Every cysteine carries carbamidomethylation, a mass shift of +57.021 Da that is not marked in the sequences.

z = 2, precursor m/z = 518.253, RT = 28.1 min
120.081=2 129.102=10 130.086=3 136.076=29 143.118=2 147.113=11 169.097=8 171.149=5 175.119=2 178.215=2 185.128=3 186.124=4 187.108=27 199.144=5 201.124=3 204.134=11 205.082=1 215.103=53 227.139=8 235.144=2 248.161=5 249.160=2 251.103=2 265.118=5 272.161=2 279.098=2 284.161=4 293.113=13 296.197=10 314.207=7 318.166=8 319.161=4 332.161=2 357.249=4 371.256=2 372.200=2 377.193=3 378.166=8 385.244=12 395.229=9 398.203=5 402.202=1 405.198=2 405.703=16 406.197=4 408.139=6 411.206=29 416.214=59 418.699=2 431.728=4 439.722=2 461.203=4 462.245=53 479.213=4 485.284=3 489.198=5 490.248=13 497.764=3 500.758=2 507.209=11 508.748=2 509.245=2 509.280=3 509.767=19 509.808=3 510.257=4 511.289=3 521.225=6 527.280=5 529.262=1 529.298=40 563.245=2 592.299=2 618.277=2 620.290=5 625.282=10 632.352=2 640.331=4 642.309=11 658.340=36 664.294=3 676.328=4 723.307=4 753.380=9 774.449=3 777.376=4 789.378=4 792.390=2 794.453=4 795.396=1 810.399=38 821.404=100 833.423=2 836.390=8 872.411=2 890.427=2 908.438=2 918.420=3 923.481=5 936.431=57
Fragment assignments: y1 = 147.113 | y2 = 204.134 | y3 = 319.161 | y4 = 416.214 | y5 = 529.298 | y6 = 658.340 | y7 = 821.404 | y7²⁺ = 411.206 | y8 = 936.431 | b2 = 215.103 | b3 = 378.166 | b4 = 507.209 | b5 = 620.290 | y1-H2O = 129.102 | y1-NH3 = 130.086 | y2-H2O = 186.124 | y4-H2O = 398.203 | y5-H2O = 511.289 | y6-H2O = 640.331 | y7-H2O²⁺ = 402.202 | y8-H2O = 918.420 | b4-H2O = 489.198 | a2 = 187.108 | a4 = 479.213 | a5 = 592.299 | prec-H2O²⁺ = 509.245 | internal DY-CO = 251.103 | internal YE-CO = 265.118 | internal DY = 279.098 | internal YE = 293.113 | internal YEL = 406.197 | internal DYE = 408.139 | internal DYEL = 521.225 | immonium Y = 136.076
Candidate: VDYELPDGK
Est. probability: 99%
Alternative assignments: none
Modifications: none
Theoretical neutral mass: 1034.4920 Da
Precursor neutral mass: 1034.491 Da

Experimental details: The sample: run type: standard. Spectra were acquired by HCD fragmentation. No biological sample was used; the peptides were synthesised.